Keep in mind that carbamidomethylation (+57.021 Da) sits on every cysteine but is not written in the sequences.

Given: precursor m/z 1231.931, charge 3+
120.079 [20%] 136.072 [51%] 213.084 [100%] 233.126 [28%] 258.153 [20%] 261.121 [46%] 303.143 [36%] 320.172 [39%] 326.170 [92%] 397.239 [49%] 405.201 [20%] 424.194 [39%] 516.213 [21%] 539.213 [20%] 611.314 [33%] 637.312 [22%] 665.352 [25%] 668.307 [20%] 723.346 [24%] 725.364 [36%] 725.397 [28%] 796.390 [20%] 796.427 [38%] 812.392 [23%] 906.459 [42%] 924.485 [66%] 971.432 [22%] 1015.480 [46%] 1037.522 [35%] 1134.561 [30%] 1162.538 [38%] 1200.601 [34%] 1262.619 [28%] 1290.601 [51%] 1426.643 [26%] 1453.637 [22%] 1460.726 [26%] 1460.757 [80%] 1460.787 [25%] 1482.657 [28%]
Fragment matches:
ion	m/z
y6	725.397
y7	796.427
y8	924.485
y12	1460.757
b2	320.172
b5	637.312
b9	1015.480
b10	1162.538
b11	1290.601
b14(2+)	812.392
b2-17	303.143
imm(F)	120.079
Suggested sequence: YRPGYGTGYFQYGLPDLVADPYYIQASTYVQK (0.90)
Mods: none
Theoretical neutral mass: 3692.7828 Da
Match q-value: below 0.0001
Organism: Homo sapiens
Observed mass: 3692.771 Da

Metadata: Biological source: Homo sapiens. Cleaved with trypsin. Source instrument: TripleTOF 5600.